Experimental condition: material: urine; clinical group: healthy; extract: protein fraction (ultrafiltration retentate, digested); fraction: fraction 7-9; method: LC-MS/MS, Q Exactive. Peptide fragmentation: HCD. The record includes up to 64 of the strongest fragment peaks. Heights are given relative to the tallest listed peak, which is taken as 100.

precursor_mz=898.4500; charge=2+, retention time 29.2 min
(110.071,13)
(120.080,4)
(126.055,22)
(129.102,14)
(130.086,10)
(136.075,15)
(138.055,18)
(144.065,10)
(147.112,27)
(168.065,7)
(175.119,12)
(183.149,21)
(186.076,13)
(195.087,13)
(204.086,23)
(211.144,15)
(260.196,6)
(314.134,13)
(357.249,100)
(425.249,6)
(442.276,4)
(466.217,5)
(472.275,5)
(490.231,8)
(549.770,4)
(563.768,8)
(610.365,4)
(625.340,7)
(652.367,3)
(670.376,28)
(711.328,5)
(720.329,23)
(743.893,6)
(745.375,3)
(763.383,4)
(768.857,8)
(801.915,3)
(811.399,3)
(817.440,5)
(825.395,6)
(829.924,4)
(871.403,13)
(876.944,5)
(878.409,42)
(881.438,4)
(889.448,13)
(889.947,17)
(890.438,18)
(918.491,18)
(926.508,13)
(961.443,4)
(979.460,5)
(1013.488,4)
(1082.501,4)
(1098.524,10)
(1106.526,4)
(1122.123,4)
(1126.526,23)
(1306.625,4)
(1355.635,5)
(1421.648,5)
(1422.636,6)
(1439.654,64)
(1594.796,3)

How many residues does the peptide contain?
Residues: 16.

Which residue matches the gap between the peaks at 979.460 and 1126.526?
Here the gap is 147.066, a match for phenylalanine (F) with its residue mass of 147.068.

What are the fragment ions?
110.071: immonium H | 120.080: immonium F | 129.102: y1-18 | 130.086: y1-17 | 147.112: y1 | 183.149: int(PI-28) | 195.087: b2 | 211.144: int(PI) | 260.196: y2 | 314.134: int(PTD) | 357.249: y3 | 466.217: b4 | 472.275: y4 | 490.231: b9^2 | 563.768: b10^2 | 652.367: y6-18 | 670.376: y6 | 711.328: b13-18^2 | 720.329: b13^2 | 743.893: y13^2 | 745.375: b7-18 | 763.383: b7 | 768.857: b14^2 | 817.440: y7 | 825.395: b15^2 | 829.924: y15^2 | 878.409: b8 | 889.448: precursor-18^2 | 889.947: precursor-18^2+i | 918.491: y8 | 961.443: b9-18 | 979.460: b9 | 1098.524: a10 | 1126.526: b10 | 1306.625: b12-18 | 1421.648: b13-18 | 1422.636: b13-17 | 1439.654: b13

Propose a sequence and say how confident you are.
HGDRSPIDTFPTDPIK (high, 99%)

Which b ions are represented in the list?
b2, b4, b7, b8, b9, b10, b13, b14 and b15.

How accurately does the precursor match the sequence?
Theoretical m/z 898.4523; mass error -2.6 ppm.

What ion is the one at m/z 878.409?
The peak at m/z 878.409 comes from b8, that is, the first 8 residues (HGDRSPID), charge 1+.

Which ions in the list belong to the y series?
y1, y2, y3, y4, y6, y7, y8, y13 and y15.